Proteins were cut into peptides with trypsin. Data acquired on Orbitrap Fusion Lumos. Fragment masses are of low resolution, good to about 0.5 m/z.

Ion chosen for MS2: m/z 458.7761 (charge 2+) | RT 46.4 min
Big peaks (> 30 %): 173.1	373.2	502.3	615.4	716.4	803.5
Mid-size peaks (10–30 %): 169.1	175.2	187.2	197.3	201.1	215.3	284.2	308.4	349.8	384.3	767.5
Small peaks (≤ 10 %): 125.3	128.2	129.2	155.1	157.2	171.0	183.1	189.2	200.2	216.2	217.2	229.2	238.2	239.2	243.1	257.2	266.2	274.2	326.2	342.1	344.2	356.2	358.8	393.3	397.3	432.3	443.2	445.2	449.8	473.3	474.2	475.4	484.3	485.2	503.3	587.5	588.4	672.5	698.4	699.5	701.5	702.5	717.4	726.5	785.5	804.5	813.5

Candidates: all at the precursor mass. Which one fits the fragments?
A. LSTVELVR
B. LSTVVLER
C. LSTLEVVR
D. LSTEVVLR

C
Tally of matched b and y ions: 8 for A, 7 for B, 10 for C and 7 for D.

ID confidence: 0.99
Annotation: 502.3: y4 | 716.4: y6 | 803.5: y7 | 615.4: y5 | 373.2: y3 | 173.1: a2 | 284.2: b3-H2O | 201.1: b2 | 175.2: y1 | 308.4: y5^2 | 349.8: y6-H2O^2 | 274.2: y2 or a3 | 183.1: b2-H2O | 804.5: y7 13C | 257.2: y2-NH3 | 484.3: y4-H2O | 717.4: y6 13C | 785.5: y7-H2O | 356.2: y3-NH3 | 503.3: y4 13C | 157.2: y1-H2O | 397.3: b4-H2O | 698.4: y6-H2O | 485.2: y4-H2O 13C